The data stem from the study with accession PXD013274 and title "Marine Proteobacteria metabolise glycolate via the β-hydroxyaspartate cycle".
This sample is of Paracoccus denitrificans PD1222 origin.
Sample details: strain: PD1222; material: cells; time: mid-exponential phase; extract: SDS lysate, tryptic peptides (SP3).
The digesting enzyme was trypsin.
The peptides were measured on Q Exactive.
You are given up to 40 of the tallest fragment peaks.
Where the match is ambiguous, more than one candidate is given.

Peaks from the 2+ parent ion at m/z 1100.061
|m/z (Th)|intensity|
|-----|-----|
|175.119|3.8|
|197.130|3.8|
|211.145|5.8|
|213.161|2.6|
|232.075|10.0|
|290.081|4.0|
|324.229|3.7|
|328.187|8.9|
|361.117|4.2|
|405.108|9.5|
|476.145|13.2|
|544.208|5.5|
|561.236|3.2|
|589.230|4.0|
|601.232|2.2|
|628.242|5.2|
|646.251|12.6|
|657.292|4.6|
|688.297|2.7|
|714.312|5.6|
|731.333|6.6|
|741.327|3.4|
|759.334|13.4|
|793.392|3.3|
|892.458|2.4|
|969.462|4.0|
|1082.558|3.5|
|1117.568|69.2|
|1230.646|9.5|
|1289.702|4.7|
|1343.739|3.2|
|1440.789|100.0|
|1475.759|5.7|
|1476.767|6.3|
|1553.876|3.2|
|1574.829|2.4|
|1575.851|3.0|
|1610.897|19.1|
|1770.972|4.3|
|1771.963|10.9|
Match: AC[Carbamidomethyl]EDIGLPLLPGAVTASEVMR
Assignment confidence: secure, 99%
Formula: C94H159N25O31S2
Matched intensity: 79%
Bond coverage: 12 of 20
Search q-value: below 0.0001
Source protein: 2-dehydro-3-deoxy-phosphogluconate aldolase (Pden_1245, A1B1F6)
Organism: Paracoccus denitrificans
Stretches of unproven order: A1-C2, P11-A13, T15-M20
Ions assigned:
175.119,y1+
211.145,internal-LP
232.075,b2+
290.081,internal-C[Carbamidomethyl]E
324.229,internal-LPL
361.117,b3+
405.108,internal-C[Carbamidomethyl]ED
476.145,b4+
561.236,a5+
589.230,b5+
628.242,b6-H2O+
646.251,b6+
741.327,b7-H2O+
759.334,b7+
793.392,y7+
892.458,y8+
1082.558,b10+
1117.568,y11+
1230.646,y12+
1343.739,y13+
1440.789,y14+
1553.876,y15+
1610.897,y16+